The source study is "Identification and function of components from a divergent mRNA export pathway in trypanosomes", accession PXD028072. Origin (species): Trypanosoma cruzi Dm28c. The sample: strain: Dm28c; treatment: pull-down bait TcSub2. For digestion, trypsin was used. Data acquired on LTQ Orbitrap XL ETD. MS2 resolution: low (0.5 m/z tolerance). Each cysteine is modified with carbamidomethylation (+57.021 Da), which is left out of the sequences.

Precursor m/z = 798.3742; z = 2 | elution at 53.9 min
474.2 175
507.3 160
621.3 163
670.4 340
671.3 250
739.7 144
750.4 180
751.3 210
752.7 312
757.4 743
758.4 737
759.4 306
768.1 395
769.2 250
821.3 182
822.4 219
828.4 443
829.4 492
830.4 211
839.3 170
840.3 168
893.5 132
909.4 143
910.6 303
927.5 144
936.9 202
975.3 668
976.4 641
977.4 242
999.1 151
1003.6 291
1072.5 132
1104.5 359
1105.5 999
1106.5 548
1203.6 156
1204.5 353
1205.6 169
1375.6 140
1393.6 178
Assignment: GTAYVEFASYTAMGK, almost certain, 99%
Calculated mass: 1594.7337 Da
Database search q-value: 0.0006
Precursor neutral mass: 1594.734 Da
Annotation:
| m/z | ion |
|---|---|
| 507.3 | y5 |
| 670.4 | y6 |
| 757.4 | y7 |
| 828.4 | y8 |
| 975.3 | y9 |
| 1104.5 | y10 |
| 1203.6 | y11 |
| 621.3 | b6 |
| 768.1 | b7 |
| 839.3 | b8 |
| 474.2 | b5-H2O |
| 750.4 | b7-H2O |
| 821.3 | b8-H2O |
| 769.2 | b7 isotope |